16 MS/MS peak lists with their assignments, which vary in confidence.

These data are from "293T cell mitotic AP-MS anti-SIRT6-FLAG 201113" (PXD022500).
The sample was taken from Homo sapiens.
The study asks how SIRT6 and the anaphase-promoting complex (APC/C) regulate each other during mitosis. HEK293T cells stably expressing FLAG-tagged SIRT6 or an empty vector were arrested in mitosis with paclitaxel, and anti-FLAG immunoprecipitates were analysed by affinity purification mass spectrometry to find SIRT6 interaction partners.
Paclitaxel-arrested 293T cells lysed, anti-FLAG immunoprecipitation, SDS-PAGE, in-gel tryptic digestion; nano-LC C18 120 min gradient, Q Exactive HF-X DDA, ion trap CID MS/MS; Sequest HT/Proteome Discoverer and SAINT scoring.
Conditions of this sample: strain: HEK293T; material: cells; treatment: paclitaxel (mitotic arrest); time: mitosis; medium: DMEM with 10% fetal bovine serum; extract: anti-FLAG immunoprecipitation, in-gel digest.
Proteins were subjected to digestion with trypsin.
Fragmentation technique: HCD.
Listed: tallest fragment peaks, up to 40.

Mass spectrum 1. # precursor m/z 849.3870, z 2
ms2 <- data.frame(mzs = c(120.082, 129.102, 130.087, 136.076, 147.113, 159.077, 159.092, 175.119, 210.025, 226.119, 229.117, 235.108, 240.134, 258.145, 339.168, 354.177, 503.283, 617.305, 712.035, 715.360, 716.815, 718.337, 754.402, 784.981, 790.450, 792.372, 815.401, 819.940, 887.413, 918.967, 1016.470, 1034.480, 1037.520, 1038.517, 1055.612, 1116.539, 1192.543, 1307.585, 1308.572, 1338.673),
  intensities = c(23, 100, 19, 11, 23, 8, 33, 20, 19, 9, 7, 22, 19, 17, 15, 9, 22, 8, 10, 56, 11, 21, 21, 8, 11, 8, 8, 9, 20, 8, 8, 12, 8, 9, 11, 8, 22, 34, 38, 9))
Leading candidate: DFKDGTFD[+57.0215]PDNLEK
Probability correct: 0.75
Close rivals: something unlisted (0.25)
Neutral mass: 1696.759 Da
Peak identities: 120.082 is F immonium, 129.102 is y(1)-H2O, 130.087 is y(1)-NH3, 147.113 is y(1), 159.077 is internal GT, 235.108 is a(2), 258.145 is y(2)-H2O, 503.283 is y(4), 715.360 is y(6), 718.337 is y(12) 2+, 887.413 is y(7), 1016.470 is y(8)-H2O, 1034.480 is y(8), 1192.543 is y(10), 1307.585 is y(11)

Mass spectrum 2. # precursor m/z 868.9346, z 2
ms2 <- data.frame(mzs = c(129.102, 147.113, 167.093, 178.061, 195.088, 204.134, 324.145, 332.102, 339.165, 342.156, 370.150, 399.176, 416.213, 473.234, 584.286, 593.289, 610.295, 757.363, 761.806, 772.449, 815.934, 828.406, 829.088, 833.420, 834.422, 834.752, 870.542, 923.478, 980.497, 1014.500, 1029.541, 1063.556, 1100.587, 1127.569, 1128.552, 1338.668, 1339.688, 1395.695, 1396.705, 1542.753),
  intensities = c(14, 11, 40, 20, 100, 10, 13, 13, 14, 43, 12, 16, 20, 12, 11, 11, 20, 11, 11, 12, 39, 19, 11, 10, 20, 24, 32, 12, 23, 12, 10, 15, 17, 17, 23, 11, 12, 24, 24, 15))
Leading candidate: GHFGPINSVAFH[+57.0215]PDGK
Probability correct: 0.55
Close rivals: GHFGPINSVAFHPD[+57.0215]GK (0.20); something unlisted (0.25)
The fragments leave the site open.
Neutral mass: 1735.855 Da
Peak identities, assuming the first: 129.102 is y(1)-H2O, 147.113 is y(1), 167.093 is a(2), 195.088 is b(2), 204.134 is y(2), 324.145 is b(3)-H2O, 342.156 is b(3), 399.176 is b(4), 416.213 is y(4), 610.295 is y(5), 757.363 is y(6), 828.406 is y(7), 980.497 is b(10), 1014.500 is y(9), 1127.569 is b(11), 1128.552 is y(10), 1338.668 is y(12), 1395.695 is y(13), 1396.705 is y(13) 13C, 1542.753 is y(14)

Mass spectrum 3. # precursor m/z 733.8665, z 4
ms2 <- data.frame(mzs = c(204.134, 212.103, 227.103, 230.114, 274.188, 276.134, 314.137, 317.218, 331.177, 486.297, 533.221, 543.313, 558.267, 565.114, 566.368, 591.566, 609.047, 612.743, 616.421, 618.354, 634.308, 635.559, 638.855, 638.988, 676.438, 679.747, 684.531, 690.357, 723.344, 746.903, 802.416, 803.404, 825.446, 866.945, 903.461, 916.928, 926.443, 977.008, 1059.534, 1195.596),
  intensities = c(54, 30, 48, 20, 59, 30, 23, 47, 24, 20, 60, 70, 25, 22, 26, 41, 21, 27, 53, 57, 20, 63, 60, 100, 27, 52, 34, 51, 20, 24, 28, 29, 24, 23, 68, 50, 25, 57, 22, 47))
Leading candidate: unassigned
Neutral mass: 2931.437 Da

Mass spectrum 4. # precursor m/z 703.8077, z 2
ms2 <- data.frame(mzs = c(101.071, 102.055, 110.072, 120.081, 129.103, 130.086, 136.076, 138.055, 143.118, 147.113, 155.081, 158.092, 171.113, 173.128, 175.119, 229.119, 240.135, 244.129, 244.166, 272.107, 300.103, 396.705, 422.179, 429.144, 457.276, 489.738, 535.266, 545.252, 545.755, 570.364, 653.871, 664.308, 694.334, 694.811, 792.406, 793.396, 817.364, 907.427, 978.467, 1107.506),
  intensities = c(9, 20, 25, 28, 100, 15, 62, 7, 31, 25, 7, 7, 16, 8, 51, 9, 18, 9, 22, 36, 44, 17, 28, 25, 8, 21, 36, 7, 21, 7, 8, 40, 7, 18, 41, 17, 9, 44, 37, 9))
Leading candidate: C[+39.9949]GVEADKELSC[+57.0215]R
Probability correct: 0.70
Close rivals: something unlisted (0.30)
Neutral mass: 1405.601 Da
Peak identities: 102.055 is E immonium, 158.092 is y(1)-NH3, 175.119 is y(1), 229.119 is internal VE, 244.129 is internal DK, 272.107 is a(3), 300.103 is b(3), 396.705 is y(6) 2+, 422.179 is y(3), 429.144 is b(4), 489.738 is y(8) 2+, 535.266 is y(4), 545.252 is y(9)-H2O 2+, 664.308 is y(5), 792.406 is y(6), 907.427 is y(7), 978.467 is y(8), 1107.506 is y(9)

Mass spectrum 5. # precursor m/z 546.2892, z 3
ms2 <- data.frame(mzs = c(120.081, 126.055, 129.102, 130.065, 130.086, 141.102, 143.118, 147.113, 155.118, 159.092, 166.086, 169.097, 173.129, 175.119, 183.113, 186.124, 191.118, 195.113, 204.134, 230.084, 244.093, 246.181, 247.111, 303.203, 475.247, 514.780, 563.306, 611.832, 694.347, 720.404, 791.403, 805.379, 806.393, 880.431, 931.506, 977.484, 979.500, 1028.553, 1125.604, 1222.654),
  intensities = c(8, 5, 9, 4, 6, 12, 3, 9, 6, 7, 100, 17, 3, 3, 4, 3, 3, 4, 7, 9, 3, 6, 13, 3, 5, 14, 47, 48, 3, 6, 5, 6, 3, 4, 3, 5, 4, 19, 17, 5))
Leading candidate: VM[+15.9949]PAPPPK[+57.0215]ENAWVK
Probability correct: 0.45
Close rivals: VM[+15.9949]PAPPPKE[+57.0215]NAWVK (0.25); something unlisted (0.30)
The fragments leave the site open.
Neutral mass: 1635.846 Da
Peak identities, assuming the first: 129.102 is y(1)-H2O, 130.086 is y(1)-NH3, 141.102 is internal PA-CO, 147.113 is y(1), 159.092 is W immonium, 169.097 is internal PA, 183.113 is b(2)-CH4SO, 195.113 is internal PP, 244.093 is internal EN, 246.181 is y(2), 247.111 is b(2), 514.780 is y(8) 2+, 563.306 is y(9) 2+, 611.832 is y(10) 2+, 931.506 is y(7), 1028.553 is y(8), 1125.604 is y(9), 1222.654 is y(10)

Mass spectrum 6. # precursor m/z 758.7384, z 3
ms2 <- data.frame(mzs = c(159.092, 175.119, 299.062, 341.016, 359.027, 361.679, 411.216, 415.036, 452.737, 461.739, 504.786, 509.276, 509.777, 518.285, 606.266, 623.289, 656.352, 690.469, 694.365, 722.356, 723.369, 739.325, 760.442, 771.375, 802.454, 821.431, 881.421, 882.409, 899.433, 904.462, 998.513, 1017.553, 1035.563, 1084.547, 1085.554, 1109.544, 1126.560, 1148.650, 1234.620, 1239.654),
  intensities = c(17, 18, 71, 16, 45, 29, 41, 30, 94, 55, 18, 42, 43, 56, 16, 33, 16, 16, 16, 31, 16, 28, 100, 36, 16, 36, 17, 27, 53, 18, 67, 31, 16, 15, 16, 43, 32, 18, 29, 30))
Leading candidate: DGQKH[+57.0215]VVTLLQVQDC[+57.0215]HVLK
Probability correct: 0.30
Close rivals: DGQK[+57.0215]HVVTLLQVQDC[+57.0215]HVLK (0.20); D[+57.0215]GQKHVVTLLQVQDC[+57.0215]HVLK (0.10); [+57.0215]-DGQKHVVTLLQVQDC[+57.0215]HVLK (0.05); something unlisted (0.35)
The fragments leave the site open.
Neutral mass: 2273.193 Da
Peak identities, assuming the first: 361.679 is b(6) 2+, 411.216 is b(7) 2+, 452.737 is b(8)-H2O 2+, 461.739 is b(8) 2+, 509.276 is b(9)-H2O 2+, 509.777 is b(9)-NH3 2+, 518.285 is b(9) 2+, 606.266 is b(5)-NH3, 623.289 is b(5), 656.352 is y(5), 694.365 is a(6), 722.356 is b(6), 771.375 is y(6), 821.431 is b(7), 881.421 is y(7)-H2O, 882.409 is y(7)-NH3, 899.433 is y(7), 904.462 is b(8)-H2O, 998.513 is y(8), 1017.553 is b(9)-H2O, 1035.563 is b(9), 1109.544 is y(9)-NH3, 1126.560 is y(9), 1148.650 is b(10), 1239.654 is y(10)

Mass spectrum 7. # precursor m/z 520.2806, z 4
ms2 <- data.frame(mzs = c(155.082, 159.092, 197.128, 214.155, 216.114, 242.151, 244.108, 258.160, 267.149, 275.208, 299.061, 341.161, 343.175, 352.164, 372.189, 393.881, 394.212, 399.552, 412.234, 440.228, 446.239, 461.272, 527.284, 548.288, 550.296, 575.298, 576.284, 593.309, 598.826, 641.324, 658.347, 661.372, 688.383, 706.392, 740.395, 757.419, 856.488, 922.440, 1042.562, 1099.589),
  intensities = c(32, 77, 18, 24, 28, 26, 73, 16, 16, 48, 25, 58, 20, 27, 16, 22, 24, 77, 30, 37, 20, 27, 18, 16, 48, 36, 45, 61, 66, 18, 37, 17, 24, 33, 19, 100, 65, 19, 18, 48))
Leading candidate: none found
Neutral mass: 2077.093 Da

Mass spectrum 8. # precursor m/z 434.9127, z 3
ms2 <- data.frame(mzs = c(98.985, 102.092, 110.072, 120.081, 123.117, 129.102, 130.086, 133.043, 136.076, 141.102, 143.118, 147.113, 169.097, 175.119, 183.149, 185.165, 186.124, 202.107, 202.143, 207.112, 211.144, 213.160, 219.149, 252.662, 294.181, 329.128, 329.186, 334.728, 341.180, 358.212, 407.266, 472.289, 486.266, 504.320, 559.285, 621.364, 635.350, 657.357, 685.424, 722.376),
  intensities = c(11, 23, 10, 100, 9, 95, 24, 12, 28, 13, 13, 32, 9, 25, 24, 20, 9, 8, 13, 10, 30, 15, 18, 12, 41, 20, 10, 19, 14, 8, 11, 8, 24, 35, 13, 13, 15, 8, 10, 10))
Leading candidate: [+57.0215]-C[+57.0215]KPDKLPLFK
Probability correct: 0.20
Close rivals: C[+57.0215]K[+57.0215]PDKLPLFK (0.15); something unlisted (0.65)
The fragments leave the site open.
Neutral mass: 1301.716 Da
Peak identities, assuming the first: 120.081 is F immonium, 129.102 is y(1)-H2O, 130.086 is y(1)-NH3, 133.043 is C(cam) immonium, 147.113 is y(1), 252.662 is y(4) 2+, 294.181 is y(2), 329.128 is b(2)-NH3, 341.180 is internal KPD, 358.212 is internal PLF, 407.266 is y(3), 504.320 is y(4)

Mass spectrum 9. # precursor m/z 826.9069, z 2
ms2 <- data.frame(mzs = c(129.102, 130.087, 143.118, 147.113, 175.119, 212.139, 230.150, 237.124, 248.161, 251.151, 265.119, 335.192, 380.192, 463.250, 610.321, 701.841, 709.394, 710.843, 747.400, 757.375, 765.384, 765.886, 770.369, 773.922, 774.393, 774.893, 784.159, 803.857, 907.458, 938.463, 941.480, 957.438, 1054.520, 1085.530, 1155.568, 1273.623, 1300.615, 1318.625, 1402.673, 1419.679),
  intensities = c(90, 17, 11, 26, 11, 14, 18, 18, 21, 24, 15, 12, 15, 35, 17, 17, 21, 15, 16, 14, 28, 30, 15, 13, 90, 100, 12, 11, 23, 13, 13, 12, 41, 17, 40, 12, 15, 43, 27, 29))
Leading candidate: KTYTFDM[+57.0215]VFGASTK
Probability correct: 0.25
Close rivals: KTYTFD[+57.0215]MVFGASTK (0.10); something unlisted (0.65)
The fragments leave the site open.
Neutral mass: 1651.799 Da
Peak identities, assuming the first: 129.102 is y(1)-H2O, 130.087 is y(1)-NH3, 147.113 is y(1), 212.139 is b(2)-H2O, 230.150 is b(2), 248.161 is y(2), 335.192 is y(3), 463.250 is y(5), 610.321 is y(6), 709.394 is y(7), 1300.615 is b(11)-H2O, 1318.625 is b(11)

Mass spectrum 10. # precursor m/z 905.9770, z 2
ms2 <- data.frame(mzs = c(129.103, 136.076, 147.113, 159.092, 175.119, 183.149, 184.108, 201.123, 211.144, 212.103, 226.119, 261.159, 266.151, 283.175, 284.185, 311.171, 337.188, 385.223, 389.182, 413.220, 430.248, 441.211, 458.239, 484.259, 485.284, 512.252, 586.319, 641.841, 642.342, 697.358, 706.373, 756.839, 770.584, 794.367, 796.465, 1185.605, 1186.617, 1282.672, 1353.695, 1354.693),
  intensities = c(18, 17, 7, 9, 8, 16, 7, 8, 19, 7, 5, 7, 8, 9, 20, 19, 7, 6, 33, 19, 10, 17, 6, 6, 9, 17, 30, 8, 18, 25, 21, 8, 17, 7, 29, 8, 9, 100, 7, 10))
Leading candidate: [+57.0215]-GPVFAPPYEPLPENVK
Probability correct: 0.65
Close rivals: something unlisted (0.35)
Neutral mass: 1809.939 Da
Peak identities: 129.103 is y(1)-H2O, 136.076 is Y immonium, 147.113 is y(1), 183.149 is internal PL-CO, 184.108 is a(2), 211.144 is internal PL, 212.103 is b(2), 266.151 is internal APP, 283.175 is a(3), 311.171 is b(3), 413.220 is internal FAPP, 430.248 is a(4), 458.239 is b(4), 586.319 is y(5), 641.841 is y(11) 2+, 697.358 is internal PPYEPL, 796.465 is y(7), 1185.605 is y(10), 1186.617 is y(10) 13C, 1282.672 is y(11), 1353.695 is y(12), 1354.693 is y(12) 13C

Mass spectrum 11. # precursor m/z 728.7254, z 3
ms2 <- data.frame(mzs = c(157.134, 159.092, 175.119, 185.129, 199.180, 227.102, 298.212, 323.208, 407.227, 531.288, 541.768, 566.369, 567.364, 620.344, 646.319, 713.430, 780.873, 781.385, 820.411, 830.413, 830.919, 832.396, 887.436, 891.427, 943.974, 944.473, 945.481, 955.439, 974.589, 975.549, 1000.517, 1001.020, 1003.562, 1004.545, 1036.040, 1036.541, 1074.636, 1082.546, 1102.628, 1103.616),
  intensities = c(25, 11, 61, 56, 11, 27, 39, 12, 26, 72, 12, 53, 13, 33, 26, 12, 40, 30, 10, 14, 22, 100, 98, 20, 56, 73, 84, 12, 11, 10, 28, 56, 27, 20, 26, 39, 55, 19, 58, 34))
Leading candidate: not identified
Neutral mass: 2183.154 Da

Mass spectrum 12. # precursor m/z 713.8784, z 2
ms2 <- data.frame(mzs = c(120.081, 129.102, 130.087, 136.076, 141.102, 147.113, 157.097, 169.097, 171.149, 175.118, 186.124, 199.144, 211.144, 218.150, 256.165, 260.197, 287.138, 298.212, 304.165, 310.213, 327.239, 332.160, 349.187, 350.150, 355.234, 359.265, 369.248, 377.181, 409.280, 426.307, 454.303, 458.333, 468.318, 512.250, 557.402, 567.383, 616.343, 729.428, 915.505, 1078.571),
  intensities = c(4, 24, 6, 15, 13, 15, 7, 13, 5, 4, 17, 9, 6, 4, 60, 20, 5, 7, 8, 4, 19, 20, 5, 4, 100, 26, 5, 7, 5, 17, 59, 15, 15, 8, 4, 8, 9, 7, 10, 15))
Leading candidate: [+57.0215]-YKYWLAQQAAK
Probability correct: 0.40
Close rivals: YK[+57.0215]YWLAQQAAK (0.30); something unlisted (0.30)
The fragments leave the site open.
Neutral mass: 1425.742 Da
Peak identities, assuming the first: 129.102 is y(1)-H2O, 130.087 is y(1)-NH3, 136.076 is Y immonium, 147.113 is y(1), 218.150 is y(2), 332.160 is b(2)-NH3, 349.187 is b(2), 512.250 is b(3), 616.343 is y(6), 729.428 is y(7), 915.505 is y(8), 1078.571 is y(9)

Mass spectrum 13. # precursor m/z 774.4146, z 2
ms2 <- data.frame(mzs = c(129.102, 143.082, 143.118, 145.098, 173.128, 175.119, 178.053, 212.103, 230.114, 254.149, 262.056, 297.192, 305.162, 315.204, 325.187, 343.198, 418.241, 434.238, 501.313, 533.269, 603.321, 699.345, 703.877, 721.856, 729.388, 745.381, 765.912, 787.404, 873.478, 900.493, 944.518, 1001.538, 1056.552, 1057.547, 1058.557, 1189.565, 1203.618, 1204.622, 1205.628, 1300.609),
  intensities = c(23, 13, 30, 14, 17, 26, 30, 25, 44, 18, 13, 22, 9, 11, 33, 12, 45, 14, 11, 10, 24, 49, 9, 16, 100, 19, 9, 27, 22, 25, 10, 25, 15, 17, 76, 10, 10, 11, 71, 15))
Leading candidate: AASIFGGAKP[+15.9949]VDTAAR
Probability correct: 0.60
Close rivals: something unlisted (0.40)
Neutral mass: 1546.815 Da
Peak identities: 143.082 is b(2), 175.119 is y(1), 212.103 is b(3)-H2O, 230.114 is b(3), 315.204 is a(4), 325.187 is b(4)-H2O, 343.198 is b(4), 418.241 is y(4), 533.269 is y(5), 603.321 is y(12) 2+, 745.381 is y(7), 873.478 is y(8), 944.518 is y(9), 1001.538 is y(10), 1058.557 is y(11), 1205.628 is y(12)

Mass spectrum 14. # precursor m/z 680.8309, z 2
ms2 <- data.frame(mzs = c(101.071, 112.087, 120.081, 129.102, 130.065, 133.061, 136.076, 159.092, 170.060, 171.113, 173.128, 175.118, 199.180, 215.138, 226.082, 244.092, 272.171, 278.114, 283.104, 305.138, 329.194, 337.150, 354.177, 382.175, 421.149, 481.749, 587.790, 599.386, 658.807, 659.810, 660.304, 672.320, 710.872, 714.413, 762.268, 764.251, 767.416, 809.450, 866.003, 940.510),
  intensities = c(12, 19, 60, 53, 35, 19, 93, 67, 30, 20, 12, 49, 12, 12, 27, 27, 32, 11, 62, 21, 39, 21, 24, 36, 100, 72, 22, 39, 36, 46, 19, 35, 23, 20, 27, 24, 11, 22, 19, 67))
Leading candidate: WPDPEDLLTPR + a sodium ion in place of a proton (+21.982 Da) (site open)
Probability correct: 0.90
From protein: Large ribosomal subunit protein mL64 (GADD45GIP1, Q8TAE8); Neutral mass: 1359.647 Da
Peak identities: 112.087 is R-NH3 immonium, 159.092 is W immonium, 175.118 is y(1), 272.171 is y(2), 421.149 is b(3), 587.790 is y(10) 2+, 599.386 is y(5), 672.320 is precursor-NH3 2+, 714.413 is y(6), 762.268 is b(6), 940.510 is y(8)

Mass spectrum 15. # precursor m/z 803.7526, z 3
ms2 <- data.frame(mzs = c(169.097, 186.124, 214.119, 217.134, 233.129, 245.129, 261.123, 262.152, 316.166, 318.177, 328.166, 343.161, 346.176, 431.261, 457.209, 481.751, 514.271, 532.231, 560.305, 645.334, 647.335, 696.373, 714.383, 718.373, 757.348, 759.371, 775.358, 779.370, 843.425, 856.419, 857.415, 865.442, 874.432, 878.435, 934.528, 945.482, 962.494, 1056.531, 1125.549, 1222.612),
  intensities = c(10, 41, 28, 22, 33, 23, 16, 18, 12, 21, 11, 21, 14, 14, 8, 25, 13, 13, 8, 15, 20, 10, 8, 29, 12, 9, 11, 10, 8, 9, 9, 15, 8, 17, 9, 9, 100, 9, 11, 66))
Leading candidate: unknown
Neutral mass: 2408.236 Da

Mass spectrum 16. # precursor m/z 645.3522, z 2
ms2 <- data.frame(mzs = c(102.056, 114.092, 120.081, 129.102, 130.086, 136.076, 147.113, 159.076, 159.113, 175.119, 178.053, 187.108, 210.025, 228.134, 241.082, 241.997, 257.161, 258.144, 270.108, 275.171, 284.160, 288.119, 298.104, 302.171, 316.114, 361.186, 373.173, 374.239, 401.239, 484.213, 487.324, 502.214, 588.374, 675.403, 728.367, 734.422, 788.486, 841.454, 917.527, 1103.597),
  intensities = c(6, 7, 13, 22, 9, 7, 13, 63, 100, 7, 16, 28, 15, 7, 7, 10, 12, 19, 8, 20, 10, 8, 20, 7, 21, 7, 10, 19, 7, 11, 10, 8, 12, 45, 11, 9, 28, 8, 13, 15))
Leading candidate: SVE[+57.0215]EISTLVQK
Probability correct: 0.75
Close rivals: something unlisted (0.25)
Neutral mass: 1288.690 Da
Peak identities: 102.056 is E immonium, 129.102 is y(1)-H2O, 130.086 is y(1)-NH3, 147.113 is y(1), 159.113 is a(2), 187.108 is b(2), 228.134 is internal VQ, 257.161 is y(2)-H2O, 258.144 is y(2)-NH3, 275.171 is y(2), 284.160 is internal IST-H2O, 288.119 is internal E[+57.0215]E-CO, 298.104 is internal E[+57.0215]E-H2O, 302.171 is internal IST, 316.114 is internal E[+57.0215]E, 373.173 is b(3), 374.239 is y(3), 401.239 is internal STLV, 487.324 is y(4), 502.214 is b(4), 588.374 is y(5), 675.403 is y(6), 788.486 is y(7), 917.527 is y(8), 1103.597 is y(9)